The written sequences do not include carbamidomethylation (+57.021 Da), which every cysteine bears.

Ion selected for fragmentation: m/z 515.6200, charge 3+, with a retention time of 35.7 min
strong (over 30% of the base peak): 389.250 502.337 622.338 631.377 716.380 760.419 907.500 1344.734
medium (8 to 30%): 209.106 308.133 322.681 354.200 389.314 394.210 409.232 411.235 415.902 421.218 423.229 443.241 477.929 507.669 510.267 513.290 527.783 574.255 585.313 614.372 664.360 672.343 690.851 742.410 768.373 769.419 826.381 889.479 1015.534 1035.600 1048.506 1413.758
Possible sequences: {"LSTHAKFEEILTR": "high"}
PTMs: none
Molecular formula: C69H113N19O21
Calculated monoisotopic mass: 1543.8358 Da
Mass error: +1.5 ppm
Explained intensity: 64%
Stretches of unproven order: H4-A5, L11-R13
Ions assigned:
  389.250 y3
  421.218 b4-H2O
  502.337 y4
  510.267 b5
  622.338 y10^2+
  631.377 y5
  664.360 y11-NH3^2+
  716.380 y12^2+
  742.410 y6-H2O
  760.419 y6
  889.479 y7-H2O
  907.500 y7
  1035.600 y8
  1344.734 y11
  1413.758 y12-H2O

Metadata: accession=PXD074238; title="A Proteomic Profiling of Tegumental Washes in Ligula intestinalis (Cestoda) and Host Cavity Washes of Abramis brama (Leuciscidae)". Conditions of this sample: extract: PBS wash with protease inhibitors. Digested with trypsin. Instrument | timsTOF Pro.